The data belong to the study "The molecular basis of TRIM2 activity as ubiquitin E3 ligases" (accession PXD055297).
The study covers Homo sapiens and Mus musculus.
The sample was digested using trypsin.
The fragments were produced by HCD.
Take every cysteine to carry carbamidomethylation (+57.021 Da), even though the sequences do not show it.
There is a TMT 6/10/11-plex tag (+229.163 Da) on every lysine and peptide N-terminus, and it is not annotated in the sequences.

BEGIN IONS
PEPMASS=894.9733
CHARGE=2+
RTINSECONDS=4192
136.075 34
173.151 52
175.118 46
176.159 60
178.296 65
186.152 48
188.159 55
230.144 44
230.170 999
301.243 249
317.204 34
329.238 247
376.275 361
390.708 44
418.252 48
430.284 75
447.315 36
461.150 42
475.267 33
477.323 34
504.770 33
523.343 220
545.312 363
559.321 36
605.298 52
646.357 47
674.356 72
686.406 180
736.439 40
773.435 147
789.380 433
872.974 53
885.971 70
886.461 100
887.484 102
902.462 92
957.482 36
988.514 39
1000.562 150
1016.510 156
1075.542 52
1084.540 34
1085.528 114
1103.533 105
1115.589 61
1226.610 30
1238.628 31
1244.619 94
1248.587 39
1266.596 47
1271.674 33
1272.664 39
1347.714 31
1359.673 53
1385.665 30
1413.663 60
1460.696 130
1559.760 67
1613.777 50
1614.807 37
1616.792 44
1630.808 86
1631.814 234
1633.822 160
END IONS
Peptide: VTDEDLNSYFK (0.99)
Modifications: only the fixed ones
Elemental formula: C75[13C]8H127N15[15N]2O26
Calculated mass: 1787.9347 Da
Error: -1.5 ppm
Bond coverage: 10 of 10
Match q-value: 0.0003
Source protein: 3-hydroxyisobutyryl-CoA hydrolase, mitochondrial (Hibch, Q8QZS1)
Residues: 366-376
Taxon: Mus musculus
Peptide ends: one end was not made by the enzyme
Order taken from the database: none
Ions assigned: 376.28 (y1 +K) | 523.34 (y2 +F) | 686.41 (y3 +Y) | 773.44 (y4 +S) | 887.48 (y5 +N) | 1000.56 (y6 +L) | 1115.59 (y7 +D) | 1244.62 (y8 +E) | 1359.67 (y9 +D) | 1460.70 (y10 +T) | 329.24 (b1 +V) | 430.28 (b2 +T) | 545.31 (b3 +D) | 674.36 (b4 +E) | 789.38 (b5 +D) | 902.46 (b6 +L) | 1016.51 (b7 +N) | 1103.53 (b8 +S) | 1266.60 (b9 +Y) | 1413.66 (b10 +F) | 1226.61 (y8-18) | 1085.53 (b8-18) | 1248.59 (b9-18) | 301.24 (a1) | 646.36 (a4) | 988.51 (a7) | 1075.54 (a8) | 1385.67 (a10) | 885.97 (precursor-18^2) | 886.46 (precursor-17^2) | 461.15 (int. TDED) | 136.08 (immonium Y) | 230.17 (whole tag)